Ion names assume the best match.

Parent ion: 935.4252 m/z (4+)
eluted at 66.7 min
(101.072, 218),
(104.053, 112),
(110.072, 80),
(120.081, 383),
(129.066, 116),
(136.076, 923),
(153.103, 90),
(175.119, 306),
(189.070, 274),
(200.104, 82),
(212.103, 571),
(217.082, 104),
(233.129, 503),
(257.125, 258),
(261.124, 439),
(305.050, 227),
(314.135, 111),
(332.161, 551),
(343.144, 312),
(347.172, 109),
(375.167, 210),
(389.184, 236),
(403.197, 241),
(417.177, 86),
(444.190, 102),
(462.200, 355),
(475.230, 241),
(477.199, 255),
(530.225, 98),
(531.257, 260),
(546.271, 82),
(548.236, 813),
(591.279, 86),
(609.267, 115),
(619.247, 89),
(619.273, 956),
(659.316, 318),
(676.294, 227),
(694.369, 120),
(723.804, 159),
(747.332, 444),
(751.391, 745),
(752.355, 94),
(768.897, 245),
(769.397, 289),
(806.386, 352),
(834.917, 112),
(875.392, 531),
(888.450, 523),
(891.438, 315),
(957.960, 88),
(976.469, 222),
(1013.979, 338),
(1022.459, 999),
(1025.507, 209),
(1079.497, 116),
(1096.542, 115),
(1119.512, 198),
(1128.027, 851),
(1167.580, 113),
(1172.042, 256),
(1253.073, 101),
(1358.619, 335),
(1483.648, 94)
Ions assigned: 101.07 is Q immonium; 104.05 is M immonium; 110.07 is H immonium; 120.08 is F immonium; 129.07 is internal-AG; 136.08 is Y immonium; 175.12 is y1+; 189.07 is internal-MG; 200.10 is internal-AQ; 212.10 is internal-PN; 217.08 is b2+; 233.13 is internal-PY-CO; 257.13 is internal-GAQ; 261.12 is internal-PY; 314.14 is b3+; 332.16 is internal-PYA; 343.14 is internal-PMN; 347.17 is internal-AQF; 375.17 is internal-PNY; 403.20 is internal-PYAA; 462.20 is internal-PNYS; 477.20 is b4+; 530.23 is b5-H2O+; 531.26 is internal-PYAAGA; 548.24 is b5+; 591.28 is a6+; 619.27 is b6+; 676.29 is b7+; 694.37 is y6+; 747.33 is b8+; 751.39 is y7+; 752.36 is y21+++; 768.90 is y15++; 769.40 is y15++ isotope; 875.39 is b9+; 888.45 is y8+; 891.44 is y17++; 1013.98 is y19++; 1022.46 is b10+; 1025.51 is y9+; 1079.50 is y20++; 1096.54 is y10+; 1119.51 is b11+; 1128.03 is y21++; 1167.58 is y11+; 1253.07 is y23++; 1358.62 is y25++; 1483.65 is b14+
Shortlist:
1) TDPYAAGAQFPNYSPMNMNMGVNVAAHHGPGAFFR isolated at M+1, probability 50%
2) TDPYAAGAQFPN[Deamidated]YSPMNMNMGVNVAAHHGPGAFFR, probability 40%
From protein: Zinc finger protein ZIC 3 (ZIC3, O60481)
Position in protein: 207-241

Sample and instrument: The sample was obtained from Homo sapiens. Experimental condition: strain: U2OS; material: cells; method: Q Exactive HF; fraction: F4. Proteins were cut into peptides with trypsin. MS/MS fragmentation: HCD.